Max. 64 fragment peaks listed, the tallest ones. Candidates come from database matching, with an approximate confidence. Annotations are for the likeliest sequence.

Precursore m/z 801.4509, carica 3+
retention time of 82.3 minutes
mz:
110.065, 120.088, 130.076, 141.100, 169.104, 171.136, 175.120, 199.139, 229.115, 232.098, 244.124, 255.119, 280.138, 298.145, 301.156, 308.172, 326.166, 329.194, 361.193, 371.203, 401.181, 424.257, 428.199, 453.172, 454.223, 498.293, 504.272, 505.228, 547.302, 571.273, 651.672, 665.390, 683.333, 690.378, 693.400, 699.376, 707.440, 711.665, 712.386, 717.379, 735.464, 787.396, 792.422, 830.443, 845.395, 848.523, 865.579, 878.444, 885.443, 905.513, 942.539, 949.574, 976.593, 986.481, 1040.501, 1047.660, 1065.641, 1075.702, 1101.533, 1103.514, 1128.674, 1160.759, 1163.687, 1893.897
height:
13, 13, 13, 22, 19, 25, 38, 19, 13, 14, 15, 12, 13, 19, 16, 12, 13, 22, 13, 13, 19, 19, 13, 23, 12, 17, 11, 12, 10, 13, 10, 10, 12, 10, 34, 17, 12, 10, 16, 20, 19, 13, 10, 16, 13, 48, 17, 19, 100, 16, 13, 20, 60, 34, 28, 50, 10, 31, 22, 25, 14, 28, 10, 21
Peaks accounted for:
885.443,y8
976.593,b9
848.523,b8
175.120,y1
693.400,internal PRPTLQ
986.481,y9
1101.533,y10
401.181,y3-NH3
735.464,b7
571.273,y5-NH3
Interpretation: LGLPRPTLQVLLDTPAEVAQDR
Match probability: 0.90
PTMs: none
Molecular formula: C106H180N30O33
Monoisotopic mass: 2401.3329 Da
Precursor mass error: -0.8 ppm
Share of listed intensity explained: 30%
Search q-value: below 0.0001
Species: Corynebacterium glutamicum
Precursor neutral mass: 2401.331 Da
Residues the ladder does not order: L1-T7, V10-L12, P15-D21

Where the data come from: Derived from Corynebacterium glutamicum ATCC 13032. Recorded for this sample: strain: ATCC 13032; genotype: wild type; material: cells; medium: glucose minimal medium; time: late exponential phase; treatment: regular iron; dose: 36 µM iron. Digestion: trypsin. Spectra were acquired on TripleTOF 6600.